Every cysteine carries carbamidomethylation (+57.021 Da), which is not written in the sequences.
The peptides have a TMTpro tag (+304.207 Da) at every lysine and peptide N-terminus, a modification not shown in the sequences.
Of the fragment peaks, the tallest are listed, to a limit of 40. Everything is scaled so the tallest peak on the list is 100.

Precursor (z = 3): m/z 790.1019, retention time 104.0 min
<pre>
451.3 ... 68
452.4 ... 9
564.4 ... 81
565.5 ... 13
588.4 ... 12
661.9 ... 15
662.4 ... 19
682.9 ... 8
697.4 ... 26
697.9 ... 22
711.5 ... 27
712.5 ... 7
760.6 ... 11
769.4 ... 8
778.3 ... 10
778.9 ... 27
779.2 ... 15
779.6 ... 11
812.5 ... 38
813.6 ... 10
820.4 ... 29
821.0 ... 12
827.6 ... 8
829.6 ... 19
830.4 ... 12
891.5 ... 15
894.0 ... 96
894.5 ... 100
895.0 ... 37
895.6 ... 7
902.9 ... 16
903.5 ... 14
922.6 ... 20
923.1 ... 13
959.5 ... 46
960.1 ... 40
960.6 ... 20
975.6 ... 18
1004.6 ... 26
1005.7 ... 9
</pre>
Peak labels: y(1) = 451.3 | y(1) iso1 = 452.4 | y(2) = 564.4 | y(2) iso1 = 565.5 | b(9)²⁺ = 588.4 | b(10)²⁺ = 661.9 | y(10)²⁺ = 682.9 | b(11)²⁺ = 697.4 | y(3) = 711.5 | y(3) iso1 = 712.5 | b(12)²⁺ = 778.9 | y(4) = 812.5 | y(4) iso1 = 813.6 | b(13)-H2O²⁺ = 820.4 | b(13)²⁺ = 829.6 | b(5) = 891.5 | b(14)-H2O²⁺ = 894.0 | b(14)²⁺ = 902.9 | b(15)²⁺ = 959.5 | y(5) = 975.6 | b(6) = 1004.6 | b(6) iso1 = 1005.7
Peptide: VNEMIIGGGM[+15.9949]AYTFLK
Conf.: 99%
Modifications: oxidation on M10 | Formula: C95[13C]14H176N20[15N]4O29S2 | Calculated monoisotopic mass: 2367.2828 Da | Mass error: +0.5 ppm | Matched intensity: 62% | Backbone bonds with an ion: 9 of 15 | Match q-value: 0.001 | Observed mass: 2367.284 Da

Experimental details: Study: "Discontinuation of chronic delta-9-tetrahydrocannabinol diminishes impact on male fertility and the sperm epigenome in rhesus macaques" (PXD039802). The biological material was derived from Macaca mulatta. Sample details: run type: fraction series; material: seminal fluid; mixed conditions: pre-THC, moderate THC, heavy THC and post-discontinuation samples plus pooled reference. Digestion was done with trypsin. Acquisition instrument: Orbitrap Fusion. Fragments were measured at unit resolution, so match them within 0.5 m/z.